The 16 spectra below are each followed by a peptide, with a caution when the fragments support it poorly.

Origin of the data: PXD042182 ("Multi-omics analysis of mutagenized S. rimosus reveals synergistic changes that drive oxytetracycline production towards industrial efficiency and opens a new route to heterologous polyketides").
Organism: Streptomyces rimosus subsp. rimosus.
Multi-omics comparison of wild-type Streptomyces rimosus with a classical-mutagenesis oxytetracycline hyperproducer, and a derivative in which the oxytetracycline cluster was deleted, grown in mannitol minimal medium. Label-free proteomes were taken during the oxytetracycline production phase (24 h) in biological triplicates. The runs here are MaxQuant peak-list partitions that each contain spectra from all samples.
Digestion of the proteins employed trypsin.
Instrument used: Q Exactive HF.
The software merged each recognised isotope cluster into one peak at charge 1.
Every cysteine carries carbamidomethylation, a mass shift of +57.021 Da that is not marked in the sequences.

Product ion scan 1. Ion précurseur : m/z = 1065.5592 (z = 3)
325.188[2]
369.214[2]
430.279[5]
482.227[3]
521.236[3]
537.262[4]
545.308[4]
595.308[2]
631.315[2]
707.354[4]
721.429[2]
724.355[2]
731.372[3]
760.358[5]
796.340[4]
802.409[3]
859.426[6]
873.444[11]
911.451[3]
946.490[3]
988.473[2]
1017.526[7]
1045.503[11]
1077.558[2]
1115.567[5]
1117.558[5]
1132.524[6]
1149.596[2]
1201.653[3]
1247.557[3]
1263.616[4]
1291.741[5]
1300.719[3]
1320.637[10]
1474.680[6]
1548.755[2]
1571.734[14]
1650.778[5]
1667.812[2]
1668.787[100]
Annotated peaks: {"430.279": "y4", "545.308": "y5 +D", "731.372": "y7 +AD", "802.409": "y8 +A", "873.444": "y9 +A", "988.473": "y10 +N(deam)", "1045.503": "y11 +G", "1132.524": "y12 +S", "1247.557": "y13 +D", "1474.680": "y16 +GGL", "1571.734": "y17 +P", "1668.787": "y18 +P", "1201.653": "b12", "1300.719": "b13 +V", "1650.778": "y18-18", "721.429": "b8-18", "325.188": "internal PGGL", "369.214": "internal PTVA"}
Assignment: ALPTVASVLYDAVLLPPGGLDSGN(deam)AAADDAALR (confidence 0.90)

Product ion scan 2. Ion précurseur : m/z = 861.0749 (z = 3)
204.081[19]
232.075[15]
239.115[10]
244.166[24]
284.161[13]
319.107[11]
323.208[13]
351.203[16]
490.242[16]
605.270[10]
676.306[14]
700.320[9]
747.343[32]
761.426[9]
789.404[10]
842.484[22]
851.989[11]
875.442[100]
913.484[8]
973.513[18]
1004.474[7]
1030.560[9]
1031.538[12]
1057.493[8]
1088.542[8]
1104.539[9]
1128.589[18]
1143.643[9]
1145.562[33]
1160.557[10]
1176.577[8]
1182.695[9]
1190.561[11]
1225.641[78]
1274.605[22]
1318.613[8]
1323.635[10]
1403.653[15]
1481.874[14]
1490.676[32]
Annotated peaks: {"875.442": "y8", "1031.538": "y10 +GV", "1128.589": "y11 +P", "1225.641": "y12 +P", "351.203": "internal PPGV"}
Assignment: YNDGDTM(ox)IITAGSPPGVPGTTNMVR isolated at M+1 (confidence 0.60) or anything else (confidence 0.40)

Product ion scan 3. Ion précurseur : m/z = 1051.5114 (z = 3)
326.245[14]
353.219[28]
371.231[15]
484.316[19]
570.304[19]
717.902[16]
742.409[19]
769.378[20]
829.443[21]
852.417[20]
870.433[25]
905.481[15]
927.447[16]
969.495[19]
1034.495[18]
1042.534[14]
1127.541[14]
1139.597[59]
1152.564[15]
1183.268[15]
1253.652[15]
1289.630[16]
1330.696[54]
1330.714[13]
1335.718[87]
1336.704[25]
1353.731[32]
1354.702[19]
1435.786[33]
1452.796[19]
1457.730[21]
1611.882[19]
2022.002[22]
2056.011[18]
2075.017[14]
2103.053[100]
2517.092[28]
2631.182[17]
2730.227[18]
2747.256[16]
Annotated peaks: {"742.409": "y7", "829.443": "y8 +S", "1330.696": "y12", "371.231": "y4-17"}
Assignment: ALHGAQSTMTQTGMVM(ox)GTPQYLSPEQALGK isolated at M+3 (confidence 0.25) or ALHGAQSTM(ox)TQTGMVMGTPQYLSPEQALGK isolated at M+3 (confidence 0.20) or ALHGAQSTMTQTGM(ox)VMGTPQYLSPEQALGK isolated at M+3 (confidence 0.15) or anything else (confidence 0.40)

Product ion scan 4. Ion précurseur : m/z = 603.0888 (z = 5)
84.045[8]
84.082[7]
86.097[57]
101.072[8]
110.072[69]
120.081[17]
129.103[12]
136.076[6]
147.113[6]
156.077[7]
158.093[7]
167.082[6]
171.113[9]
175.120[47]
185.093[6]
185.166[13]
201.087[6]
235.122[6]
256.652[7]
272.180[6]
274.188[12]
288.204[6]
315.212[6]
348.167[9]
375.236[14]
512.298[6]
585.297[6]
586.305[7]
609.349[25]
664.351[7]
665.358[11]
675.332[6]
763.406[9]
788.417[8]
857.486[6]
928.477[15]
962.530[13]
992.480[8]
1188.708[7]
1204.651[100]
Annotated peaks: {"175.120": "y1 +R", "274.188": "y2 +V", "375.236": "y3 +T", "512.298": "y4 +H", "256.652": "y4^2+", "609.349": "y5 +P", "158.093": "y1-17", "101.072": "a1", "235.122": "internal PH", "84.045": "imm Q-17", "84.082": "imm K-17", "86.097": "imm L/I", "110.072": "imm H", "120.081": "imm F"}
Assignment: QDHN(deam)GFSHQDPGFVDHILNKDPHTVR (confidence 0.45) or QDHNGFSHQDPGFVDHILN(deam)KDPHTVR (confidence 0.05) or anything else (confidence 0.50)

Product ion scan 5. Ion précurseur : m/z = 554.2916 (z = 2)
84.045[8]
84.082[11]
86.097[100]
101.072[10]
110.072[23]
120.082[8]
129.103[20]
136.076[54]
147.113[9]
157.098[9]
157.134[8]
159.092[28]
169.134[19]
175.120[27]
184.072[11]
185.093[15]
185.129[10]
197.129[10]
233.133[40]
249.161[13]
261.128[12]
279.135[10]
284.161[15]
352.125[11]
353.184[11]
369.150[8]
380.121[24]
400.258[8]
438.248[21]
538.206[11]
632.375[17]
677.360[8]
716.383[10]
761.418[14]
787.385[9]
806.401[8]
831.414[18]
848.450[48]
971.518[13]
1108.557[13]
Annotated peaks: {"175.120": "y1 +R", "677.360": "y7", "806.401": "y8 +E", "185.093": "b2-18", "284.161": "b3-18", "84.045": "imm E-18"}
Assignment: TTVETATATGR (confidence 0.65) or SITGHHRSGR (confidence 0.05) or anything else (confidence 0.30)

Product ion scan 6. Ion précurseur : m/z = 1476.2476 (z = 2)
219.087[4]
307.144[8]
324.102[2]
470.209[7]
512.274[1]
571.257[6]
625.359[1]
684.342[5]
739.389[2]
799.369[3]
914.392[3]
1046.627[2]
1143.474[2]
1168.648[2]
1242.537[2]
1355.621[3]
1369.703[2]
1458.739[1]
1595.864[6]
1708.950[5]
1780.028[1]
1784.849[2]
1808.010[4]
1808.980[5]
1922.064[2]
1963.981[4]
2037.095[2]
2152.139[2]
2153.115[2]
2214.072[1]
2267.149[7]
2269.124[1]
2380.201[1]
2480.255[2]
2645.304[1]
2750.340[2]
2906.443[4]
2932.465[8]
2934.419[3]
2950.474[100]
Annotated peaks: {"307.144": "y2 +CK", "470.209": "y3 +Y", "571.257": "y4 +T", "684.342": "y5 +L", "799.369": "y6 +D", "914.392": "y7 +D", "1143.474": "y9 +ND", "1242.537": "y10 +V", "1355.621": "y11 +L", "1963.981": "y16", "2750.340": "y24", "1369.703": "b13", "1595.864": "b15 +LI", "1708.950": "b16 +L", "1808.010": "b17 +V", "1922.064": "b18 +N", "2037.095": "b19 +D", "2152.139": "b20 +D", "2267.149": "b21 +D", "512.274": "b5-18", "625.359": "b6-18", "1780.028": "a17", "2950.474": "precursor"}
Assignment: TVVTELTGADRPELILVNDDDLTYCK isolated at M+1 (confidence 0.99)

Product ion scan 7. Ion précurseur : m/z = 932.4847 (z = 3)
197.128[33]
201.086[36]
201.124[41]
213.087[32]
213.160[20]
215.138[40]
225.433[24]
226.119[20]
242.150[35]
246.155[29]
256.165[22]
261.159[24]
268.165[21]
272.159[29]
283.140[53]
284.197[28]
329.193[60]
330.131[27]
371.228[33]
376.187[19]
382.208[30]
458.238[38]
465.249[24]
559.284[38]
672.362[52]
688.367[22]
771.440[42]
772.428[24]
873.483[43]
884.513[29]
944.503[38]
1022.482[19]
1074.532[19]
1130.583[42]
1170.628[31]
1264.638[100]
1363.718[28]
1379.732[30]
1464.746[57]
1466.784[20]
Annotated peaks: {"329.193": "y3 +PGR", "458.238": "y4 +E", "559.284": "y5 +T", "672.362": "y6 +L", "771.440": "y7 +V", "884.513": "y8 +I", "1170.628": "y11 +QSA", "201.086": "b2 +EA", "330.131": "b3 +E", "272.159": "internal SAI", "284.197": "internal AIV", "371.228": "internal SAIV"}
Assignment: EAEVSTVVSVASGFGGFQSAIVLTEPGR isolated at M+1 (confidence 0.90)

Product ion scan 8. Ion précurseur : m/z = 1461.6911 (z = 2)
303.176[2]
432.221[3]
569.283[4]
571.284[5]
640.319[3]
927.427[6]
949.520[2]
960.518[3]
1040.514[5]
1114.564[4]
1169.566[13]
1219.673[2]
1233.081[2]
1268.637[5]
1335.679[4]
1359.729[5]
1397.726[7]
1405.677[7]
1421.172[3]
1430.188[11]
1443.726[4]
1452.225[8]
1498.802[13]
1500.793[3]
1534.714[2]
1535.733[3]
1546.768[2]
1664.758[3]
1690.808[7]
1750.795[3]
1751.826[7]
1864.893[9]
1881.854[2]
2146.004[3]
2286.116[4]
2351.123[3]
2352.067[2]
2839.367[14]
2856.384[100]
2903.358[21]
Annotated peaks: {"303.176": "y3 +AGR", "432.221": "y4 +E", "569.283": "y5 +H", "640.319": "y6 +A", "927.427": "y9 +GTE", "1040.514": "y10 +L", "1169.566": "y11 +E", "1268.637": "y12 +V", "1405.677": "y13 +H", "1534.714": "y14 +E", "1750.795": "y16 +SE", "571.284": "b5", "1751.826": "b15", "2352.067": "b21"}
Assignment: AKEQNPEM(ox)IISEEHVELGTEAHEAGR isolated at M+2 (confidence 0.90)

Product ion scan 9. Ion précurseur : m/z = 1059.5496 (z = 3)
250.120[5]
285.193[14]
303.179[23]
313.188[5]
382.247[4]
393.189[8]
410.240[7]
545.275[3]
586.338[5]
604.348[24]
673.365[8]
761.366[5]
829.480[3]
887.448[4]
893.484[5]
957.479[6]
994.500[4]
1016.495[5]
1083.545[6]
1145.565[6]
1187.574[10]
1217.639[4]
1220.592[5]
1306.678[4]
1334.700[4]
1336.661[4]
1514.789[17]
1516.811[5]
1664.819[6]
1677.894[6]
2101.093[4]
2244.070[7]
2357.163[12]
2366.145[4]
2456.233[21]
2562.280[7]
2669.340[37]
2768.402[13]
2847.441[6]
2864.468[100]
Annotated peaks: {"303.179": "y3 +GAR", "673.365": "y7", "1016.495": "y10 +EVD", "1187.574": "y12 +NG", "2864.468": "y28", "313.188": "b4", "410.240": "b5 +P", "2847.441": "y28-17", "285.193": "a4", "382.247": "a5"}
Assignment: AAGLPVGGVVINMTRPEVLDNGEVDIAAN(deam)GAR (confidence 0.60) or anything else (confidence 0.40)

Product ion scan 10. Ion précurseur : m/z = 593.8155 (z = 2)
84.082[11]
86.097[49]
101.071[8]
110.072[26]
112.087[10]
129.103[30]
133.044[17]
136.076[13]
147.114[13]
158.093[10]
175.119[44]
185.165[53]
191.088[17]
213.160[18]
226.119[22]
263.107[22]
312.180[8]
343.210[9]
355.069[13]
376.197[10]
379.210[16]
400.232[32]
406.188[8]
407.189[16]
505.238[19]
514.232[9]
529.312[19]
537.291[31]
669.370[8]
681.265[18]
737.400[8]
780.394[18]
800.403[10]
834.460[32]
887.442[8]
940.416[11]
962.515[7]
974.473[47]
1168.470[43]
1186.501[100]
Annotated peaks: {"147.114": "y1 +K", "669.370": "y6", "800.403": "y7 +M", "887.442": "y8 +S", "974.473": "y9 +S", "213.160": "b2 +IV", "129.103": "y1-18", "185.165": "a2", "84.082": "imm K-17", "86.097": "imm L/I", "101.071": "imm Q", "110.072": "imm H"}
Assignment: IVSSMASQHVK (confidence 0.99)

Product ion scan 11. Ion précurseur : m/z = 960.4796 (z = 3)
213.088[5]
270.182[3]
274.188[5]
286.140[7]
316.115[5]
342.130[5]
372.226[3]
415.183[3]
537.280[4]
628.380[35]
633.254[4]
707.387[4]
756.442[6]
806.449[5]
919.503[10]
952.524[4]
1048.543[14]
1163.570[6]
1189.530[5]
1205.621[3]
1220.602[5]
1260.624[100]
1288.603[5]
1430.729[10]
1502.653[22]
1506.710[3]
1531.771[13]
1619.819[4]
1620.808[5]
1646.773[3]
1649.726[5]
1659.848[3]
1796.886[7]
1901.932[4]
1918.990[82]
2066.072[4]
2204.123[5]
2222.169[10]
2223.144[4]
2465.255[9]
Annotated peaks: {"274.188": "y2 +VR", "628.380": "y6", "756.442": "y7 +Q", "919.503": "y8 +Y", "1048.543": "y9 +E", "1163.570": "y10 +D", "1260.624": "y11 +P", "1430.729": "y13 +GI", "1531.771": "y14 +T", "1659.848": "y15 +Q", "1796.886": "y16 +H", "2066.072": "y19 +VGL", "2222.169": "y21 +GV", "2465.255": "y23 +N(deam)Q", "286.140": "b3 +VGE", "415.183": "b4 +E", "1220.602": "b12", "1506.710": "b15 +QTG", "1619.819": "b16 +I", "2204.123": "y21-18", "213.088": "internal PD", "270.182": "internal VGL", "316.115": "internal GEE", "342.130": "internal PDE", "633.254": "internal PDEYQ"}
Assignment: VGEEN(deam)QGVVGLHQTGIPDEYQPGLSVR (confidence 0.75) or VGEENQ(deam)GVVGLHQTGIPDEYQPGLSVR (confidence 0.20)

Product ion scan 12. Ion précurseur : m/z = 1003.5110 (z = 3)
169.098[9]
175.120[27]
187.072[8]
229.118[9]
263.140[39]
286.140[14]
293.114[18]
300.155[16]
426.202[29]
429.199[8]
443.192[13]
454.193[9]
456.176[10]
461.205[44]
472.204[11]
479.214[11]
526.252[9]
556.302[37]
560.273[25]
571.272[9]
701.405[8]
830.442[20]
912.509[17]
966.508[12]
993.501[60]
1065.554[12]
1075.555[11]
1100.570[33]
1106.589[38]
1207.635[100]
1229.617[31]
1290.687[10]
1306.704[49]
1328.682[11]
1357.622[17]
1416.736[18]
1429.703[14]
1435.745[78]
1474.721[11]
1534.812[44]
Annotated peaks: {"175.120": "y1 +R", "1357.622": "y11", "1429.703": "y26^2+", "830.442": "b8", "1207.635": "b11 +TYI", "1290.687": "b12-18"}
Assignment: FAGTRPISTYITAVVAGPYHYVSDTYR isolated at M+3 (confidence 0.60) or anything else (confidence 0.40)

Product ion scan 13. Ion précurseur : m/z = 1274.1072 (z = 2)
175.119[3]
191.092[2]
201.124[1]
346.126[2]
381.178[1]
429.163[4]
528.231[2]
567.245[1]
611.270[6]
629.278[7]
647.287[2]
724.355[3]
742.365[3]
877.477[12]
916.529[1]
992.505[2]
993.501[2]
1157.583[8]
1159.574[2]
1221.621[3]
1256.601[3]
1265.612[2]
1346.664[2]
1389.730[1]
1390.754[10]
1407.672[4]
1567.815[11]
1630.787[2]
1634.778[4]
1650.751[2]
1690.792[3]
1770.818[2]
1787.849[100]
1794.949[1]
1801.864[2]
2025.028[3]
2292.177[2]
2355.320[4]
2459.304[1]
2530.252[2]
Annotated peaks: {"175.119": "y1 +R", "877.477": "y9", "992.505": "y10 +N(deam)", "1221.621": "y12 +TQ", "1407.672": "y14 +GE", "1690.792": "y17 +GPE", "1787.849": "y18 +P", "201.124": "b2 +TV", "647.287": "b6", "1770.818": "y18-17", "528.231": "b5-18", "629.278": "b6-18", "742.365": "b7-18", "346.126": "internal TDE", "381.178": "internal PGPE", "567.245": "internal PGPEGE", "993.501": "y10 M+1"}
Assignment: TVTDETIPGPEGETQN(deam)SSLTTAAAR (confidence 0.90)

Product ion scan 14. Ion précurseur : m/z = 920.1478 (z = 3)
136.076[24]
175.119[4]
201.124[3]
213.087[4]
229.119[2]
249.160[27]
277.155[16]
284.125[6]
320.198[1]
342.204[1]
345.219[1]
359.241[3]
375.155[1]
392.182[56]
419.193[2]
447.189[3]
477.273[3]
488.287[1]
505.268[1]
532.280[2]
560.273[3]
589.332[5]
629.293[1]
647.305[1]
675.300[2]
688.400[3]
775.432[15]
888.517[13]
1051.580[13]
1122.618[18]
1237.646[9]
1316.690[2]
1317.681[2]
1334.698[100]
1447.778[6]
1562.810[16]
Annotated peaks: nothing assigned
Assignment: none found

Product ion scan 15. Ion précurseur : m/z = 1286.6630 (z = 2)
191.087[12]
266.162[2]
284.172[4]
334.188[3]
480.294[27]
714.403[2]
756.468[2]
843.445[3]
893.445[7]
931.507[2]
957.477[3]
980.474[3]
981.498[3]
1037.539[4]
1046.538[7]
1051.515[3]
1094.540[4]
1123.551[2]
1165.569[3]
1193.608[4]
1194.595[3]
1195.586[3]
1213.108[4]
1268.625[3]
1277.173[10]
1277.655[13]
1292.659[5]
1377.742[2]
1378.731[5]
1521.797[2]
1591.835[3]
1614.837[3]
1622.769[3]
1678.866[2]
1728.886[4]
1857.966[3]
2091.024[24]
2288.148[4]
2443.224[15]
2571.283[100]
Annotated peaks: {"284.172": "y2 +HK", "480.294": "y4 +PV", "893.445": "y8", "980.474": "y9 +S", "1051.515": "y10 +A", "1193.608": "y12 +AA", "1292.659": "y13 +V", "714.403": "b6", "843.445": "b7 +E", "957.477": "b9 +GG", "1094.540": "b10 +H", "1165.569": "b11 +A", "1377.742": "b13 +LV", "2091.024": "b21", "266.162": "y2-18", "1213.108": "y24-17^2+", "334.188": "internal PVH"}
Assignment: KITAYHEGGHALVAAASPNSDPVHK isolated at M+2 (confidence 0.99)

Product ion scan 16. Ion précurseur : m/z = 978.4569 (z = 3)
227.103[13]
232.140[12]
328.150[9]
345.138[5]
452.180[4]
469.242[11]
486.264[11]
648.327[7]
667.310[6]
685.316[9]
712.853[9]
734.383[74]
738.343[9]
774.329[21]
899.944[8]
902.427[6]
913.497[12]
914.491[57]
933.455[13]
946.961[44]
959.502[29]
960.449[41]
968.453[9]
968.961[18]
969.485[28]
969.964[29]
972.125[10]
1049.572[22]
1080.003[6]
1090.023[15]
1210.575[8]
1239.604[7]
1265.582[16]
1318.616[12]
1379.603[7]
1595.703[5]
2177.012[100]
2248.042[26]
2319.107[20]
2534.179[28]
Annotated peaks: {"774.329": "y6", "902.427": "y7 +K", "1265.582": "y10 +PHE", "1379.603": "y11 +N", "1595.703": "y13 +TD", "2177.012": "y20", "2248.042": "y21 +A", "2319.107": "y22 +A", "1210.575": "y23^2+ +T", "2534.179": "y25 +GG", "685.316": "b8", "960.449": "y17-18^2+", "667.310": "b8-18", "738.343": "b9-18", "972.125": "precursor-18^3+", "227.103": "internal PE", "328.150": "internal PET"}
Assignment: APETGGTAAPAAVAATTDNPHEKPEEEDR isolated at M+1 (confidence 0.90)